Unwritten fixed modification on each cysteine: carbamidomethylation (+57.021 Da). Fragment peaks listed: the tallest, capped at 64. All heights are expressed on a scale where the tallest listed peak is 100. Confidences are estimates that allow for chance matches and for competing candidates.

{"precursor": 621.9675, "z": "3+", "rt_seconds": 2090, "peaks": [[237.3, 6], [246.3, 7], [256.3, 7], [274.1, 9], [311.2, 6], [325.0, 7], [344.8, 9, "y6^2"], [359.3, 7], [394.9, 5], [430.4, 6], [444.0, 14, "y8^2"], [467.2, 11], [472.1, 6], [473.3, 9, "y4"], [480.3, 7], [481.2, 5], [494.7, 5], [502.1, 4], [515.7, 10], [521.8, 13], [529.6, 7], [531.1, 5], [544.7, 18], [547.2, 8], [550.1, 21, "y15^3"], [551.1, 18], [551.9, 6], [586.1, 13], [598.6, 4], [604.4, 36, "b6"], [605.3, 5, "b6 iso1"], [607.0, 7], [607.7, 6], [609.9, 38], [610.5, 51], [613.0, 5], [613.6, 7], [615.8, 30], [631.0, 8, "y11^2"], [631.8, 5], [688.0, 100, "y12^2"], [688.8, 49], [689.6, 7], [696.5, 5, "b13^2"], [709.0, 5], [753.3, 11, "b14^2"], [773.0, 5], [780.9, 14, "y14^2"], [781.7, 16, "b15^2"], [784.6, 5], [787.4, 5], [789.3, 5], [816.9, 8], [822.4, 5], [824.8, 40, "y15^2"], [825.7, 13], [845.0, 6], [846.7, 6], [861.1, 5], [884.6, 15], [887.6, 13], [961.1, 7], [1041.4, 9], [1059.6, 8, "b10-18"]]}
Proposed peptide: Q(deam)SSGENCDVVVNTLGKR
Conf.: 40%
Alternative assignments: QSSGENCDVVVN(deam)TLGKR, 30%; QSSGEN(deam)CDVVVNTLGKR, 20%
Localization is not certain.
Source protein: Polymeric immunoglobulin receptor (PIGR, P01833)
Neutral mass: 1862.881 Da

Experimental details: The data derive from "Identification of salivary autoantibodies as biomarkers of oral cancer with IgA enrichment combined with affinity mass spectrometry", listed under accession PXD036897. The analysed material came from Homo sapiens. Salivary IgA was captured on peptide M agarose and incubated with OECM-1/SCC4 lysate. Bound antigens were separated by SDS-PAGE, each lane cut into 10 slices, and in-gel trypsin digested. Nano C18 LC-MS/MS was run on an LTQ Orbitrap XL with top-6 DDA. Conditions of this sample: run type: fraction series; strain: OECM-1 and SCC4 cell lysate (mixed); material: antigens immunoprecipitated with salivary IgA; treatment: pull-down with pooled salivary IgA (peptide M beads); extract: SDS-PAGE in-gel tryptic digest; fraction: gel slice 04. The digest was prepared with trypsin. Mass spectrometer LTQ Orbitrap XL, fragmentation CID. The fragment scans are low resolution (about ±0.5 m/z).